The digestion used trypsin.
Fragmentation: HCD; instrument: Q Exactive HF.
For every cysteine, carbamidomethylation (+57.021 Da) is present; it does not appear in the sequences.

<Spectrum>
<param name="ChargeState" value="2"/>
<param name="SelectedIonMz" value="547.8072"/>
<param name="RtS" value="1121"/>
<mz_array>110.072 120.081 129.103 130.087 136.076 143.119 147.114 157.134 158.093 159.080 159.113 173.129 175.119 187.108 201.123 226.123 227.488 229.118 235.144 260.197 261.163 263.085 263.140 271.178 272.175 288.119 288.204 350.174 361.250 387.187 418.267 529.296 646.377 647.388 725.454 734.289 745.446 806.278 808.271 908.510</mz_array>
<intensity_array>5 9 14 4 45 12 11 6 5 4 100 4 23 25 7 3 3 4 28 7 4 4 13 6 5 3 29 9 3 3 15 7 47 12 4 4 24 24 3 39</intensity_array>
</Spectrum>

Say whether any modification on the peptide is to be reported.
No, none to report.

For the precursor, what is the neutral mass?
1093.600 Da; that is (m/z − 1.00728) times 2.

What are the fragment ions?
147.114 (y1); 260.197 (y2); 418.267 (y4); 646.377 (y6); 745.446 (y7); 908.510 (y8); 187.108 (b2); 350.174 (b3); 129.103 (y1-18); 130.087 (y1-17); 529.296 (y5-18); 159.113 (a2); 201.123 (internal-VE-28); 229.118 (internal-VE); 235.144 (internal-VY-28); 263.140 (internal-VY); 288.119 (internal-EGT); 387.187 (internal-VEGT); 136.076 (Imm-Y)

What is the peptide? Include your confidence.
SVYVVEGTLK
Certainty: high, 99%

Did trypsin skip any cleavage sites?
Zero.

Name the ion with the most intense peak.
mz=159.113; ion=a2; description=the first 2 residues (SV), charge 1+, minus CO

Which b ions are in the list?
b2 and b3.

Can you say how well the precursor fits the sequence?
From the calculated m/z, 547.8082, an error of -1.9 ppm follows.